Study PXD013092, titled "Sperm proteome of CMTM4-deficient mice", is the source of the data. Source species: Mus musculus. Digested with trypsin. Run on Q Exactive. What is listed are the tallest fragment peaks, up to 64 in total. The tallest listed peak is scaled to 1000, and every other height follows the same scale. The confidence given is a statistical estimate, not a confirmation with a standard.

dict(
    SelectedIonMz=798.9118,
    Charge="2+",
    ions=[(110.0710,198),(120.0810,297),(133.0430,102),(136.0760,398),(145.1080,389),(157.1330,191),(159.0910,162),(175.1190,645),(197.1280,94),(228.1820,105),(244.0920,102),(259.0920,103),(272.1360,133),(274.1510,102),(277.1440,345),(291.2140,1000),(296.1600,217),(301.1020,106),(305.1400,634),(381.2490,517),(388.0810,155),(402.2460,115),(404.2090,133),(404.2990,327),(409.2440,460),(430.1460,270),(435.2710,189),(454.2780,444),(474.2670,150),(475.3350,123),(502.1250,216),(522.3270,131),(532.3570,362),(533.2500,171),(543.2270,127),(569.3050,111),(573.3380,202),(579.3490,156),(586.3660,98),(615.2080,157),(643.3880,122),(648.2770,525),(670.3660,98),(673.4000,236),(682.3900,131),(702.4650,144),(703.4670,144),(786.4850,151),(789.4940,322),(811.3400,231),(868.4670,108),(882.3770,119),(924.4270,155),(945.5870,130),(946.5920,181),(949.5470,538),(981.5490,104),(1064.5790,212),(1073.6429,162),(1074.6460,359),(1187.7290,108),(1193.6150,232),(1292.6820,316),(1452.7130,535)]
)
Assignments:
C(cam) immonium 133.04
Y immonium 136.08
intact tag 145.11
y1 175.12
y2-NH3 272.14
a1 277.14
b1 305.14
y3 402.25
b2 404.21
b3 533.25
y5 586.37
b4 648.28
y6 673.40
y7 786.49
b5 811.34
b6 924.43
y8 949.55
y9 1064.58
y10 1193.62
y11 1292.68
Top hit: [iTRAQ4plex]-C[Carbamidomethyl]VEDYLSAILNR, 99%
Modified residues: an iTRAQ 4-plex tag on the N-terminus and carbamidomethylation on C1
Molecular formula: C66[13C]3H113N18[15N]O22S
Mass error: -0.6 ppm
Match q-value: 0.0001